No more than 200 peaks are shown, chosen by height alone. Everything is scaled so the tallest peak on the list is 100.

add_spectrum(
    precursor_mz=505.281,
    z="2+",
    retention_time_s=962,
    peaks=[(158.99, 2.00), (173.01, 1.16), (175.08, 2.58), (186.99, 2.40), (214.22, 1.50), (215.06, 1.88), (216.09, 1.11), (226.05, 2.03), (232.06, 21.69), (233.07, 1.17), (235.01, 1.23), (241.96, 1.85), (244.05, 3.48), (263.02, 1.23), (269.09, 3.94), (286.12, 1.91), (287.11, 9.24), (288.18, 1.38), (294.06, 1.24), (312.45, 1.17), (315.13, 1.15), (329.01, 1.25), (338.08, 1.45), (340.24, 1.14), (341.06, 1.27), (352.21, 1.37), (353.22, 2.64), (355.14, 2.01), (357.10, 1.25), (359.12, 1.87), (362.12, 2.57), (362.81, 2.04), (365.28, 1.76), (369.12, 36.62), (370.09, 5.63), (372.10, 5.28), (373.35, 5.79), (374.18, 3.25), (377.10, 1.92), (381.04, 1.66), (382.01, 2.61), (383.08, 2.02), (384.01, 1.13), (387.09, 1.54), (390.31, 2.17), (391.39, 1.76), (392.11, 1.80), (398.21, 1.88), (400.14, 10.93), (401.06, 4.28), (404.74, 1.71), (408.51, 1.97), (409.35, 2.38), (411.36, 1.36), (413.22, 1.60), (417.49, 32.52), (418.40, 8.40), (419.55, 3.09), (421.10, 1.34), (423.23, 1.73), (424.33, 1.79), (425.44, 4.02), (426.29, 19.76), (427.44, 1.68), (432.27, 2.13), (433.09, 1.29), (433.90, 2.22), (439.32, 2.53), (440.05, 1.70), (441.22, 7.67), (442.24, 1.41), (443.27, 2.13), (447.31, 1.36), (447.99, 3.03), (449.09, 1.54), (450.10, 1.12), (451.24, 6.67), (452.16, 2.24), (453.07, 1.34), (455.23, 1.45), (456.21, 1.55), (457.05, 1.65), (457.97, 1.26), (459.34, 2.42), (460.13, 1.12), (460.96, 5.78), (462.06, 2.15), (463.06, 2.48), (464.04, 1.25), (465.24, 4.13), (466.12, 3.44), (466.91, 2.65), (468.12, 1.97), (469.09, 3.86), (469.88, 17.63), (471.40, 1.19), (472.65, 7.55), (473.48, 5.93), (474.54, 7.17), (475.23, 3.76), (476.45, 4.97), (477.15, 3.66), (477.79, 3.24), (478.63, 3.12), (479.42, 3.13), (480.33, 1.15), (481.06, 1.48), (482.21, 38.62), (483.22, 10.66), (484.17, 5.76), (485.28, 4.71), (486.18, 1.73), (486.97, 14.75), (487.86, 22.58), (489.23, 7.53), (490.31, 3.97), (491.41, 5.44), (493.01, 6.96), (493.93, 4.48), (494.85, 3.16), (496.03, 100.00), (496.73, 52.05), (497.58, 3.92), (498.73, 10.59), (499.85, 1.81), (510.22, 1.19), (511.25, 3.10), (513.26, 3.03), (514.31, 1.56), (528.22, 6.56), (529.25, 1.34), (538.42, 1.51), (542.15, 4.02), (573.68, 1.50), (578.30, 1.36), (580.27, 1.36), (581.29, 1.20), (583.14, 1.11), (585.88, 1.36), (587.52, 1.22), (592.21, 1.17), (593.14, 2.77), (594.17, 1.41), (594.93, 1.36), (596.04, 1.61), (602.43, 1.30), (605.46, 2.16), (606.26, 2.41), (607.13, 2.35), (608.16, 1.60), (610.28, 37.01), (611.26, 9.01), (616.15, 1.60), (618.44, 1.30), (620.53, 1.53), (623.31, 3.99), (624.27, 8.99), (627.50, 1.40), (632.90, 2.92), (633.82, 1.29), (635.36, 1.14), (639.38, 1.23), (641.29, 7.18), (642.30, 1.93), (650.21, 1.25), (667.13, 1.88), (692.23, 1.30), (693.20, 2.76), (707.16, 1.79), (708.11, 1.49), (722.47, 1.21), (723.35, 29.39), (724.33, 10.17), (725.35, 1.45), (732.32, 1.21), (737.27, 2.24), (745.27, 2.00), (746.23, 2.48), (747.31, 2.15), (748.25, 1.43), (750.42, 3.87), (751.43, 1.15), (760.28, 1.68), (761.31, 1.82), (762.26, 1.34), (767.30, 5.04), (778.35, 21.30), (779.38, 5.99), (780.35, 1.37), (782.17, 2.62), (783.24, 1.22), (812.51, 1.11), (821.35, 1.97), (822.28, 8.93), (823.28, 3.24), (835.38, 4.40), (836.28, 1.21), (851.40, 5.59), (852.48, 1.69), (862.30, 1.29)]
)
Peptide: ASQLQIHGR
Est. probability: 99%
Chemical formula: C42H72N16O13; Theoretical neutral mass: 1008.5465 Da; Matched intensity: 45%; Bonds covered: 8 of 8; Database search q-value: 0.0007; Termini: one end was not made by the enzyme
Marked peaks:
m/z 175.08: y1
m/z 232.06: y2
m/z 269.09: b3-H2O
m/z 287.11: b3
m/z 369.12: y3
m/z 370.09: y3 isotope
m/z 400.14: b4
m/z 426.29: y7++
m/z 469.88: y8++
m/z 482.21: y4
m/z 483.22: y4 isotope
m/z 496.03: prec-H2O++
m/z 528.22: b5
m/z 529.25: b5 isotope
m/z 610.28: y5
m/z 611.26: y5 isotope
m/z 623.31: b6-H2O
m/z 624.27: b6-NH3
m/z 641.29: b6
m/z 642.30: b6 isotope
m/z 723.35: y6
m/z 724.33: y6 isotope
m/z 778.35: b7
m/z 779.38: b7 isotope
m/z 835.38: b8
m/z 836.28: b8 isotope
m/z 851.40: y7
m/z 852.48: y7 isotope

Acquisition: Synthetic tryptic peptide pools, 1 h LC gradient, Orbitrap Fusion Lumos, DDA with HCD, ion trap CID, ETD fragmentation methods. Conditions of this sample: run type: standard; material: synthetic tryptic peptide pool. MS/MS fragmentation: CID. Expect fragment mass errors of up to 0.5 m/z. The peptides are synthetic standards.